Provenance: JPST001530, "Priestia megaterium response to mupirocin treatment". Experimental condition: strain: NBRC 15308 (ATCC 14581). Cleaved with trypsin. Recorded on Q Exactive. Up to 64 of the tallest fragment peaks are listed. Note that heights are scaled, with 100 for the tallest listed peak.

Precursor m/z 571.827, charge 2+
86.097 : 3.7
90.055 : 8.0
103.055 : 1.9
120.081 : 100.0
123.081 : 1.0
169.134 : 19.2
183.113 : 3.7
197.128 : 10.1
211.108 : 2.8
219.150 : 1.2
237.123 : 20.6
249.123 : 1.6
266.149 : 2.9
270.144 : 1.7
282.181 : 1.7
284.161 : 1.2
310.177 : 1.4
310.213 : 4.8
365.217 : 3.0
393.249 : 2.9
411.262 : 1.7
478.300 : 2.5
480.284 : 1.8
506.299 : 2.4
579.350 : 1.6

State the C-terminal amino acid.
It is alanine (A).

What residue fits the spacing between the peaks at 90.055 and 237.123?
gap=147.068; residue=phenylalanine (F); residue mass=147.068

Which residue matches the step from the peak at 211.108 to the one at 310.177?
A gap of 99.069 fits valine (V), residue mass 99.068.

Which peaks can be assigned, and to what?
immonium L/I	86.097
y(1)	90.055
immonium F	120.081
internal VP-CO	169.134
a(2)	183.113
internal VP	197.128
b(2)	211.108
y(2)	237.123
a(3)	282.181
b(3)	310.177
internal PVL	310.213
internal PVLT	411.262
a(5)	478.300
b(5)	506.299

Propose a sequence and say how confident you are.
#1 (pyro)-QVVPVLTSVFA: 0.99

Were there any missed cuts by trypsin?
It has none.

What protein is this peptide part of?
Probable manganese-dependent inorganic pyrophosphatase (ppaC, A0A0B6AIG3), residues 298 to 308.

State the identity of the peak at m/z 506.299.
The peak at m/z 506.299 comes from b(5), that is, the first 5 residues (QVVPV), charge 1+.